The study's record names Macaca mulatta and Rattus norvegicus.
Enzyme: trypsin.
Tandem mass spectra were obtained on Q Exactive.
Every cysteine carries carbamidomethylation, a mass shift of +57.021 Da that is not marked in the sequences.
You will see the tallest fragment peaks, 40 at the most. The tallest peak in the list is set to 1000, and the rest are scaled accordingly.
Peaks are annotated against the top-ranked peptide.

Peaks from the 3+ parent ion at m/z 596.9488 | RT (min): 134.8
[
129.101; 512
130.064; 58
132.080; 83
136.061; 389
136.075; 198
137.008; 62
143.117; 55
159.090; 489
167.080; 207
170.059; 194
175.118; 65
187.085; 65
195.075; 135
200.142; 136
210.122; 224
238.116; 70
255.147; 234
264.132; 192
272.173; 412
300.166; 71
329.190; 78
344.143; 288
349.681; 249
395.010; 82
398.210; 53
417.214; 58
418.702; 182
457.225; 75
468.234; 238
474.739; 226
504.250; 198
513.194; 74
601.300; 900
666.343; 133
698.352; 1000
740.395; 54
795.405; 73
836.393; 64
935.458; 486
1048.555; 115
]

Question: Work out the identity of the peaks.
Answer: 159.09 (Imm-W), 175.12 (y1), 272.17 (a2), 300.17 (b2), 344.14 (internal-LDD), 349.68 (y8++), 398.21 (y9++), 417.21 (y5), 457.23 (internal-LDDL), 468.23 (y11-H3PO4++), 504.25 (y6), 601.30 (y7), 698.35 (y8), 795.41 (y9), 935.46 (y11-H3PO4), 1048.56 (y12-H3PO4)

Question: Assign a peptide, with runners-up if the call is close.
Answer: WLDDLLAS(ph)PPPSGGGAR, 99%

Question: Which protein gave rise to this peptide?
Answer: Tankyrase 1 binding protein 1 (TNKS1BP1, F7E0V9, Macaca mulatta), residues 686 to 702; the same sequence is also encoded elsewhere (other genes: 1).

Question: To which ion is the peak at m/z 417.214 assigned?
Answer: The ion y5 gives the peak at m/z 417.214; it corresponds to the last 5 residues (GGGAR), charge 1+.

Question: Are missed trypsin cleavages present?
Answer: No missed sites.

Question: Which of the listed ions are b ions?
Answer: b2.